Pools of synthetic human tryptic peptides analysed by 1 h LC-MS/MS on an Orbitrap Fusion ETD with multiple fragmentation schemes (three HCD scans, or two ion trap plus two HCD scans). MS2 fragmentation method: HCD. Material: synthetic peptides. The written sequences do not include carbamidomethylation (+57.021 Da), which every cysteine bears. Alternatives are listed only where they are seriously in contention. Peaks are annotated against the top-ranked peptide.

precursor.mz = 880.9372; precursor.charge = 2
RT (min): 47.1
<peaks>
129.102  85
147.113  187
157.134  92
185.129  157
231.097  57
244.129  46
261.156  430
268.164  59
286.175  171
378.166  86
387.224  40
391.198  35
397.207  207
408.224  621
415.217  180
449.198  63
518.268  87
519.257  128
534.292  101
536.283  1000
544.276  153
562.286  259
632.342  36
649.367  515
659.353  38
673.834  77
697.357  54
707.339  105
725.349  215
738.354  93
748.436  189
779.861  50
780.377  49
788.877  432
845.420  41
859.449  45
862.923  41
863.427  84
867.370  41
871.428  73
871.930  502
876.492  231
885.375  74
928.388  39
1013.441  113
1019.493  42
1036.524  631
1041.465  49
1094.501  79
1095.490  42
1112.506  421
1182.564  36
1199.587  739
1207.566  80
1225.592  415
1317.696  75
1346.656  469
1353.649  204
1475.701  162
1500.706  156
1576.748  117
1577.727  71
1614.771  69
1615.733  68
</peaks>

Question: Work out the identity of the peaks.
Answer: {"147.113": "y1+ +K", "261.156": "y2+ +N", "408.224": "y3+ +F", "536.283": "y4+ +Q", "649.367": "y5+ +I", "748.436": "y6+ +V", "876.492": "y7+ +Q", "1036.524": "y8+ +C", "1199.587": "y9+ +Y", "1346.656": "y10+ +F", "673.834": "y10++", "1475.701": "y11+ +E", "738.354": "y11++", "1576.748": "y12+ +T", "788.877": "y12++", "845.420": "y13++ +L", "185.129": "b2+ +AL", "286.175": "b3+ +T", "415.217": "b4+ +E", "562.286": "b5+ +F", "725.349": "b6+ +Y", "885.375": "b7+ +C", "1013.441": "b8+ +Q", "1112.506": "b9+ +V", "1225.592": "b10+ +I", "1353.649": "b11+ +Q", "1500.706": "b12+ +F", "1614.771": "b13+ +N", "129.102": "y1-H2O+", "244.129": "y2-NH3+", "391.198": "y3-NH3+", "518.268": "y4-H2O+", "519.257": "y4-NH3+", "632.342": "y5-NH3+", "1019.493": "y8-NH3+", "1182.564": "y9-NH3+", "268.164": "b3-H2O+", "397.207": "b4-H2O+", "544.276": "b5-H2O+", "707.339": "b6-H2O+", "867.370": "b7-H2O+", "1094.501": "b9-H2O+", "1095.490": "b9-NH3+", "157.134": "a2+", "387.224": "a4+", "534.292": "a5+", "697.357": "a6+", "871.930": "p-H2O++", "231.097": "int(TE)", "378.166": "int(TEF)"}

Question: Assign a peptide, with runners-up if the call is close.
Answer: ALTEFYCQVIQFNK
Chance of being right: 0.99

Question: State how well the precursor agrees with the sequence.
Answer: The computed m/z is 880.9374; the error is therefore -0.3 ppm.